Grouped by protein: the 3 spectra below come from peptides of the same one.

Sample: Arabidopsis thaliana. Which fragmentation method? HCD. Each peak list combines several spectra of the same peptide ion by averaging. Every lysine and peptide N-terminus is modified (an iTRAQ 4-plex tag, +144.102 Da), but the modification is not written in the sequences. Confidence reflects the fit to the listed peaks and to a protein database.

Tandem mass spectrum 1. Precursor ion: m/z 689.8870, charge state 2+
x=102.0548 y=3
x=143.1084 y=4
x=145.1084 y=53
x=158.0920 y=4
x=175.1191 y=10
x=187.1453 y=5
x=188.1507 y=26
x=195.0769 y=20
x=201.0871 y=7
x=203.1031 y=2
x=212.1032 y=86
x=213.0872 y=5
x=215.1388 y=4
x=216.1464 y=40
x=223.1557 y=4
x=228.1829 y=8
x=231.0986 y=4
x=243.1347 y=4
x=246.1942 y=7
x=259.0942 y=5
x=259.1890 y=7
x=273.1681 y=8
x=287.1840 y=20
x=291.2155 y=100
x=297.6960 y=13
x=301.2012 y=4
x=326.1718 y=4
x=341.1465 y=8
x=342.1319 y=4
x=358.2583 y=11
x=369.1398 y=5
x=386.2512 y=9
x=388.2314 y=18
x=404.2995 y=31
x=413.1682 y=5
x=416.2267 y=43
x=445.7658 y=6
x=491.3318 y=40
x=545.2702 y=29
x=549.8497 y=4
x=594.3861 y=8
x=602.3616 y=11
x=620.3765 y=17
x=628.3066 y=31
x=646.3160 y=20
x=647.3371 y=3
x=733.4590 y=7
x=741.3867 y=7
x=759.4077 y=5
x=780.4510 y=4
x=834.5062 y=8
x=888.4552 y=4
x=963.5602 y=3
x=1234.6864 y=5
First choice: AAEETIESLK
Certainty: almost certain, 99%
Assignments:
ion	m/z
y1	291.2155
whole tag	145.1084
b3	416.2267
y3	491.3318
b1	216.1464
y2	404.2995
b5-H2O	628.3066
b4	545.2702
a1	188.1507
b2	287.1840
b5	646.3160
a3	388.2314
y4	620.3765
y4-H2O	602.3616
y6	834.5062
y5	733.4590
int AE	201.0871
a2	259.1890
b6-H2O	741.3867
int TI-CO	187.1453
b6	759.4077
int ET-H2O	213.0872
int EE	259.0942
int TI	215.1388
int IE	243.1347
int ET	231.0986
imm. E	102.0548
int ET-CO	203.1031

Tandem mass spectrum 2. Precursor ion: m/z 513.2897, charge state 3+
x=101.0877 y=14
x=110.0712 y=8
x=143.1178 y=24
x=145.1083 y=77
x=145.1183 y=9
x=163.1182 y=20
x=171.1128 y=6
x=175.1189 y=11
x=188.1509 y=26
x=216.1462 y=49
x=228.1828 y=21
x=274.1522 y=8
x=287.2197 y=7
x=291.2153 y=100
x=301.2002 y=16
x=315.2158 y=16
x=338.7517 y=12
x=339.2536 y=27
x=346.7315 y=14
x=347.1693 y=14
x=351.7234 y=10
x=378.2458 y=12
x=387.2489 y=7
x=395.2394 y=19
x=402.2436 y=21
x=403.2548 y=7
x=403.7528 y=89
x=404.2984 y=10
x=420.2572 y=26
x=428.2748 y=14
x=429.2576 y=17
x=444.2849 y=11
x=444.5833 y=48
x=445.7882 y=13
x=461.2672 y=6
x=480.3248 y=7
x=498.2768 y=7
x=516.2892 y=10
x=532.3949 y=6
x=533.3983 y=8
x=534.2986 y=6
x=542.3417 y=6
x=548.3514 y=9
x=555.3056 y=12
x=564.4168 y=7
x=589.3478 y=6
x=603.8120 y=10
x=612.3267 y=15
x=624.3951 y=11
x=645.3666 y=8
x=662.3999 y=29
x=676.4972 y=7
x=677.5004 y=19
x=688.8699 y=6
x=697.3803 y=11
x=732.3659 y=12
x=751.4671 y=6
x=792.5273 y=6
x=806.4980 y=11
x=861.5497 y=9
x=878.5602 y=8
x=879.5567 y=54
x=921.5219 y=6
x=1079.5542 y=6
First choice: AVNSTDNKEK
Certainty: almost certain, 99%
Assignments:
ion	m/z
y1	291.2153
y4^2+	403.7528
whole tag	145.1083
b1	216.1462
y2	420.2572
a1	188.1509
y2-H2O	402.2436
y4-NH3^2+	395.2394
b3	429.2576
b2	315.2158
y8^2+	612.3267
y3^2+	346.7315
b6	732.3659
y7^2+	555.3056
y4	806.4980
y8-NH3^2+	603.8120
b4	516.2892
b4-H2O	498.2768
int NK	387.2489
a2	287.2197
y5	921.5219
y5^2+	461.2672

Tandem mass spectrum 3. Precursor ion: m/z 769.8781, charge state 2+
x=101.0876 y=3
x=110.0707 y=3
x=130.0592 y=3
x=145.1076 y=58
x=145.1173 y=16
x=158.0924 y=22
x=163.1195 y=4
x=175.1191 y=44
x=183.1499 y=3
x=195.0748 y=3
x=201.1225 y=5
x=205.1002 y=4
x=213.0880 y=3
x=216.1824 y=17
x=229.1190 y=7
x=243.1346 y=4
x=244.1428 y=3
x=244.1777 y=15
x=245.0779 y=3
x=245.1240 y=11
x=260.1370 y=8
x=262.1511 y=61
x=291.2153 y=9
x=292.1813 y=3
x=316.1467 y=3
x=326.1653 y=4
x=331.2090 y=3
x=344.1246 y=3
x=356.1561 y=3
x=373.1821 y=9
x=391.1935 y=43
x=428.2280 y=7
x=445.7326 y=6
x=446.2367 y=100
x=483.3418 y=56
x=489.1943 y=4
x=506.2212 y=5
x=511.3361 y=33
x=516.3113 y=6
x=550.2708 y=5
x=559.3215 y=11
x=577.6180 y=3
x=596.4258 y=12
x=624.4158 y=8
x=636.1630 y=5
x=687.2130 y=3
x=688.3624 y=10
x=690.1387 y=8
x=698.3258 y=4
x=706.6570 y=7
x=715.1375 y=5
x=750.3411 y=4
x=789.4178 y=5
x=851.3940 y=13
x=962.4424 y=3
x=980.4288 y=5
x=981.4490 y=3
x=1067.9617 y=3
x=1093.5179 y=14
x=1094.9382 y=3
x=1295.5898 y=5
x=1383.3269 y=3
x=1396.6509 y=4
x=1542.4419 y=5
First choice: VSDLETMLDESR
Certainty: almost certain, 99%
Assignments:
ion	m/z
b3	446.2367
y2	262.1511
whole tag	145.1076
y1	175.1191
y3	391.1935
y1-NH3	158.0924
a1	216.1824
b1	244.1777
y9	1093.5179
y7	851.3940
y2-NH3	245.1240
b4	559.3215
b5	688.3624
y3-H2O	373.1821
b3-H2O	428.2280
int DL	229.1190
y11	1295.5898
y4	506.2212
y8	980.4288
int DL-CO	201.1225
b6	789.4178
y4-NH3	489.1943
y6	750.3411
int LE	243.1346
b2	331.2090
int DE	245.0779
int SDL	316.1467
y2-H2O	244.1428

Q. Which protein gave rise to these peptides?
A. MAR-binding filament-like protein 1 (MFP1, Q9LW85).

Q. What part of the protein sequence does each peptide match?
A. AAEETIESLK (153-162), VSDLETMLDESR (457-468), AVNSTDNKEK (697-706).

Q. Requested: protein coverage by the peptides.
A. 4%, that is 32 of 726 residues.